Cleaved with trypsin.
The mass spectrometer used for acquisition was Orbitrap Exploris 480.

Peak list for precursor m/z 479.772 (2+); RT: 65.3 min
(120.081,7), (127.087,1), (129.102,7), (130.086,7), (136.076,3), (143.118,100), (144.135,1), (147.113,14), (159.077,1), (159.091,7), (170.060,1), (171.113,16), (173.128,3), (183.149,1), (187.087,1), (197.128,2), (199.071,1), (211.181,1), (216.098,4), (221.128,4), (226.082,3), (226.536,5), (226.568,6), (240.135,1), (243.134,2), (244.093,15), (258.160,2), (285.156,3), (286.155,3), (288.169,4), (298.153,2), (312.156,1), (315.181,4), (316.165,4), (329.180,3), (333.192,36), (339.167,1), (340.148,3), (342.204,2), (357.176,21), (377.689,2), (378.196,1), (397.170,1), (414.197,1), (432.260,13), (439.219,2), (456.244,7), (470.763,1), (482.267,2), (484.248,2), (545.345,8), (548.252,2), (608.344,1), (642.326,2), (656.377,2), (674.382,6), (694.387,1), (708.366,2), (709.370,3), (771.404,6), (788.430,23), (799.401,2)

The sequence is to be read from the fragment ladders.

Precursor: m/z 479.772; charge: 2+; neutral mass: 957.529 Da.

y series, reading in from the C-terminus, initial value water plus a proton (19.018):
y1 147.113: +128.095 = K
y2 333.192: +186.079 = W
y3 432.260: +99.068 = V
y4 545.345: +113.085 = L/I
y5 674.382: +129.037 = E
y6 788.430: +114.048 = N
Gap between the last y ion and the whole peptide (MH+): 170.11 = a gap (could be A + V, or G + L/I, in either order)

From a start of one proton (1.007), the b ions read from the N-terminal end:
b2 171.113: +170.106 = a gap (could be A + V, or G + L/I, in either order)
b3 285.156: +114.043 = N
b4 414.197: +129.041 = E

Result: (170.106 Da)NELVWK, incomplete where a mass is shown. Any L could be I.

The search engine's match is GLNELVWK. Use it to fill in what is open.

The gap of 170.106 is GL, calculated 170.106.
Calculated mass 957.528 Da; observed 957.529 Da.

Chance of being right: 0.99
Ions assigned: 129.10 is y1-H2O, 130.09 is y1-NH3, 143.12 is a2, 147.11 is y1, 159.09 is imm. W, 171.11 is b2, 216.10 is int NE-CO, 226.08 is int NE-H2O, 243.13 is int EL, 244.09 is int NE, 258.16 is int VW-CO, 285.16 is b3, 286.16 is int VW, 315.18 is y2-H2O, 316.17 is y2-NH3, 329.18 is y5-NH3++, 333.19 is y2, 339.17 is int LNE-H2O, 342.20 is int ELV, 357.18 is int LNE, 397.17 is b4-NH3, 414.20 is b4, 432.26 is y3, 456.24 is int NELV, 470.76 is prec-H2O++, 545.35 is y4, 608.34 is b6-H2O, 656.38 is y5-H2O, 674.38 is y5, 771.40 is y6-NH3, 788.43 is y6